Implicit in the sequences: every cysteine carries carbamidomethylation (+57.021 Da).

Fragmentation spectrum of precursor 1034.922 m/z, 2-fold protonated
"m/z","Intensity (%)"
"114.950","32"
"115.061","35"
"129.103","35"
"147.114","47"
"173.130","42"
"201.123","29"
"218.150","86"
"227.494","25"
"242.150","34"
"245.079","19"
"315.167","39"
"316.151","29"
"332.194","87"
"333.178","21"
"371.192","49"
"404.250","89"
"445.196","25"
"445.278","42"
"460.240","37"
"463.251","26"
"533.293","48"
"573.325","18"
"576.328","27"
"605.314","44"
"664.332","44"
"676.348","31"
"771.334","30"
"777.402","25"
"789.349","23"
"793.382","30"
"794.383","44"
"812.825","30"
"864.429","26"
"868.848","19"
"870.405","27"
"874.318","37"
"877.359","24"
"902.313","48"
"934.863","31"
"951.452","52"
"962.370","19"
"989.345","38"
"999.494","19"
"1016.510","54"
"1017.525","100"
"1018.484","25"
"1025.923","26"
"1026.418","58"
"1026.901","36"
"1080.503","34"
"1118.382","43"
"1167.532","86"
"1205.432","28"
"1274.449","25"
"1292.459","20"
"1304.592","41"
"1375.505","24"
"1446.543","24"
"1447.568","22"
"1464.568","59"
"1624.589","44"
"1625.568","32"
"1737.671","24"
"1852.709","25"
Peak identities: 147.114 (y1); 218.150 (y2); 332.194 (y3); 445.278 (y4); 605.314 (y5); 676.348 (y6); 777.402 (y7); 864.429 (y8); 951.452 (y9); 1080.503 (y10); 1167.532 (y11); 1304.592 (y12); 812.825 (y14++); 877.359 (y15++); 934.863 (y16++); 201.123 (b2); 316.151 (b3); 445.196 (b4); 902.313 (b7); 989.345 (b8); 1118.382 (b9); 1205.432 (b10); 1292.459 (b11); 1624.589 (b14); 1737.671 (b15); 129.103 (y1-H2O); 315.167 (y3-NH3); 868.848 (y15-NH3++); 1274.449 (b11-H2O); 1375.505 (b12-H2O); 1446.543 (b13-H2O); 173.130 (a2); 874.318 (a7); 1025.923 (p-H2O++); 1026.418 (p-NH3++); 245.079 (internal DE)
Candidate peptides:
1. SLDECCHSESSTACLNAK [99%]
Mods: only the fixed ones
Matched intensity: 57%
Bonds covered: 15 of 17
Measured neutral mass: 2067.829 Da

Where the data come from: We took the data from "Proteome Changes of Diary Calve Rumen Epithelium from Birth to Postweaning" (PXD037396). The sample was taken from Bos taurus. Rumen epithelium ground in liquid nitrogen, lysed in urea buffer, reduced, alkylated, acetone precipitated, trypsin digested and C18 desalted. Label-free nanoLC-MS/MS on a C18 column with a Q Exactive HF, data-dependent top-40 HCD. The sample: strain: Holstein; material: rumen epithelium. The sample was digested using trypsin. MS2 spectra: HCD, acquired on Q Exactive HF.